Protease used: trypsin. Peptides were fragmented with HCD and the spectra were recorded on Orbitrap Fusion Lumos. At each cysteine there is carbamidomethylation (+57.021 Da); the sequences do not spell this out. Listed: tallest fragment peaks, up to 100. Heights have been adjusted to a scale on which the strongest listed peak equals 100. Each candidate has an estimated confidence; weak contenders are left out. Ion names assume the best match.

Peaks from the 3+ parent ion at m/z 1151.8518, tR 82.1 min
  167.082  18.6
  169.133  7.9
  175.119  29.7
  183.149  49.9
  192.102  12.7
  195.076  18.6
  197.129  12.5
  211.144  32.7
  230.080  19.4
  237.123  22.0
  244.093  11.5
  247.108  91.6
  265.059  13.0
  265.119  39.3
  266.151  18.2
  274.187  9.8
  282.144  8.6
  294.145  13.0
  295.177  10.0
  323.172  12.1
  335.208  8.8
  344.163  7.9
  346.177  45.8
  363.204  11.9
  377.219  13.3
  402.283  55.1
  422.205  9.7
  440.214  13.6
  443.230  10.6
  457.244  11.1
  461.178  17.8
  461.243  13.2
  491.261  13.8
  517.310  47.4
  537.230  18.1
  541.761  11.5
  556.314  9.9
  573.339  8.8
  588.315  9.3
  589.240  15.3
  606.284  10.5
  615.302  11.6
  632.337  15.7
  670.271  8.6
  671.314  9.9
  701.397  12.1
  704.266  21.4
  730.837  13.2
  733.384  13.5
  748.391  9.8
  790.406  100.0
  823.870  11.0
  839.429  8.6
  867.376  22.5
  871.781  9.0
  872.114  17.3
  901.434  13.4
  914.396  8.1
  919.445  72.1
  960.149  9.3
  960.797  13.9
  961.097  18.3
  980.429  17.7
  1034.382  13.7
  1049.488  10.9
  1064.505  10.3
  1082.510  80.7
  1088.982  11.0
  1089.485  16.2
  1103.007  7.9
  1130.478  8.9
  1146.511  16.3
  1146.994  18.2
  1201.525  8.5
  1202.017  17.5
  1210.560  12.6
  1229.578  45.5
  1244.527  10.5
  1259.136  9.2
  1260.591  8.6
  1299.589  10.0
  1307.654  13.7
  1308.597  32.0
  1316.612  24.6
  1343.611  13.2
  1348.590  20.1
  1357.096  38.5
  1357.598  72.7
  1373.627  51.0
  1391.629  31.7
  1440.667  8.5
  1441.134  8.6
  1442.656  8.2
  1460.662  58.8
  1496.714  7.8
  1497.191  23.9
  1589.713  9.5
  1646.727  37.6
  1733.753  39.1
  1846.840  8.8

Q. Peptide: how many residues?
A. It contains 31 residues.

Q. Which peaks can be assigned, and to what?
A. y1 +R at 175.119, y2 +V at 274.187, y3 +K at 402.283, y4 +D at 517.310, y5 +D at 632.337, y6 +T at 733.384, y7 +G at 790.406, y8 +E at 919.445, y9 +Y at 1082.510, y9²⁺ at 541.761, y10 +F at 1229.578, y11 +S at 1316.612, y12 +G at 1373.627, y13 +S at 1460.662, y13²⁺ at 730.837, y14 +E at 1589.713, y15 +G at 1646.727, y15²⁺ at 823.870, y16 +S at 1733.753, y16²⁺ at 867.376, y17 +L at 1846.840, y20²⁺ +SEN at 1088.982, y21²⁺ +D at 1146.511, y24²⁺ +PVQ at 1308.597, b2 +YT at 265.119, b4 +VP at 461.243, y8-H2O at 901.434, y9-H2O at 1064.505, y10-H2O²⁺ at 606.284, y11-NH3 at 1299.589, y13-H2O at 1442.656, y22-H2O²⁺ at 1201.525, y22-NH3²⁺ at 1202.017, y26-H3PO4²⁺ at 1391.629, b2-H2O at 247.108, b3-H2O at 346.177, b4-H2O at 443.230, b5-H2O at 556.314, a2 at 237.123, internal VP-CO at 169.133, internal PL-CO at 183.149, internal VP at 197.129, internal PL at 211.144, internal QD at 244.093, internal PS[+79.9663] at 265.059, internal PVQD at 440.214, internal PS[+79.9663]PV at 461.178, internal PS[+79.9663]PVQ at 589.240, internal PLPS[+79.9663]PV at 671.314, internal PS[+79.9663]PVQD at 704.266, y20²⁺ M+1 at 1089.485

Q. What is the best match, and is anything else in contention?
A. YTVPLPS[+79.9663]PVQDSENLSGESGSFYEGTDDKVR, very strong

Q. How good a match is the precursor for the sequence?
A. Compared with the calculated m/z (1151.8505), the error amounts to +1.1 ppm.